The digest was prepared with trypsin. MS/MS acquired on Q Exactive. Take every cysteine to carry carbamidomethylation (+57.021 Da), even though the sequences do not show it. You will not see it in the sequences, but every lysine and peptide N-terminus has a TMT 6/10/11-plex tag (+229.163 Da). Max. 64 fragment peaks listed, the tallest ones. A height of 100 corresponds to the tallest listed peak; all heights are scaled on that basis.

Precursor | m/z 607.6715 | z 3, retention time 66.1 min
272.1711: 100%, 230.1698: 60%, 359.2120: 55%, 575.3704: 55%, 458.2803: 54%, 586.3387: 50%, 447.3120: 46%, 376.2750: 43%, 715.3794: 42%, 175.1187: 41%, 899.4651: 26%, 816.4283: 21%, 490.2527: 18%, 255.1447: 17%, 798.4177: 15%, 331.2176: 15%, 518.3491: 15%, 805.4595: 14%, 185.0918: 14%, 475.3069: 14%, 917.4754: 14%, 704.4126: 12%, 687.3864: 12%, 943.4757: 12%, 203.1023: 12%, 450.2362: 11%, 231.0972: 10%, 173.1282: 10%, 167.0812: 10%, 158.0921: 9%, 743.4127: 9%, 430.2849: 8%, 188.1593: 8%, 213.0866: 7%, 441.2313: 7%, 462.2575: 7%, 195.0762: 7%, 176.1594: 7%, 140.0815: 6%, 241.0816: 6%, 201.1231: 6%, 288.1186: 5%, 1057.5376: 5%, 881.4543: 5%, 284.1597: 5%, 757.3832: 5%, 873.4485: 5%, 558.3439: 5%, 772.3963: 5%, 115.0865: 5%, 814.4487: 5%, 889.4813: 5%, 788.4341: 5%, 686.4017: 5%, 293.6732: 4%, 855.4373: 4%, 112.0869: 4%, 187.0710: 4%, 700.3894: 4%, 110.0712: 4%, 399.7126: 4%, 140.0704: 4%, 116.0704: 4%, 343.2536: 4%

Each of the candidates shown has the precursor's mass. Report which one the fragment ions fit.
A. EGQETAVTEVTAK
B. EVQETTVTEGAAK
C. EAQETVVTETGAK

B fits best. Matched b and y ions by option: 3 for A, 12 for B and 3 for C.

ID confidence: almost certain
Interpreted peaks: TV-CO internal (173.13), TT-H2O internal (185.09), EG internal (187.07), TV internal (201.12), TT internal (203.10), ET-H2O internal (213.09), tag ion (230.17), ET internal (231.10), TEG internal (288.12), a1 (331.22), b1 (359.21), y1 (376.28), a2 (430.28), y2 (447.31), b2 (458.28), y3 (518.35), a3 (558.34), y4 (575.37), b3 (586.34), y5-H2O (686.40), y5-NH3 (687.39), y5 (704.41), b4 (715.38), y6-NH3 (788.43), b5-H2O (798.42), y6 (805.46), b5 (816.43), a6 (889.48), b6-H2O (899.47), b6 (917.48)